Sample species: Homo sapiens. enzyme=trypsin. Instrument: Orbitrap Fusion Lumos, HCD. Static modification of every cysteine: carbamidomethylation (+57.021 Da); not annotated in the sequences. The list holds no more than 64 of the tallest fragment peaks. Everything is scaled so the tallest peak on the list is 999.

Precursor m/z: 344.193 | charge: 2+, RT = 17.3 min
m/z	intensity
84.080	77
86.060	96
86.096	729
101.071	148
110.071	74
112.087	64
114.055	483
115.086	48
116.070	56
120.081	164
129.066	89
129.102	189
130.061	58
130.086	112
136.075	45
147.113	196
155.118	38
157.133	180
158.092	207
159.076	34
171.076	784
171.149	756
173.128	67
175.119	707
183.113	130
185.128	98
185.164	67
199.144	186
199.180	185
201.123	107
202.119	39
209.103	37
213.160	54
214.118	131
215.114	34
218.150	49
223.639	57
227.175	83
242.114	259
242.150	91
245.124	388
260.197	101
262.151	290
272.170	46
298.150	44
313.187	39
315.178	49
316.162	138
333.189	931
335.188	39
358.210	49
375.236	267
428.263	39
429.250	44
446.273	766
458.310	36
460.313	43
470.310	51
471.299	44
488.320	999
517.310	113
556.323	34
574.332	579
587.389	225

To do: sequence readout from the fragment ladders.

Precursor neutral mass is 686.371 Da (m/z 344.193, charge state 2+).

y series (read from the C-terminus; start 19.018, water plus a proton):
y1 175.119: +156.101 = R
y2 262.151: +87.032 = S
y3 333.189: +71.038 = A
y4 446.273: +113.084 = L/I
y5 517.310: +71.037 = A
y6 574.332: +57.022 = G
From the final y ion to the full peptide (MH+): 113.05 = A with the terminal +42.01

b ions in order from the N-terminus, measured from a proton (1.007):
b1 114.055: +113.048 = A with the terminal +42.01
b2 171.076: +57.021 = G
b3 242.114: +71.038 = A

The peptide matched here is [Acetyl]-AGAIASR; its mass is calculated as 686.371 Da. Caveat: nothing in these steps tells L from I.

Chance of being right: 98%
Assigned peaks:
86.06 → a1
86.10 → imm. L/I
101.07 → int GA-CO
112.09 → imm. R-NH3
114.06 → b1
129.07 → int GA
157.13 → int AI-CO
158.09 → y1-NH3
159.08 → int AS
171.08 → b2
175.12 → y1
185.13 → int AI
214.12 → a3
223.64 → y4++
242.11 → b3
242.15 → int GAI
245.12 → y2-NH3
262.15 → y2
313.19 → int GAIA
315.18 → y3-H2O
316.16 → y3-NH3
333.19 → y3
335.19 → p-H2O++
428.26 → y4-H2O
429.25 → y4-NH3
446.27 → y4
517.31 → y5
556.32 → y6-H2O
574.33 → y6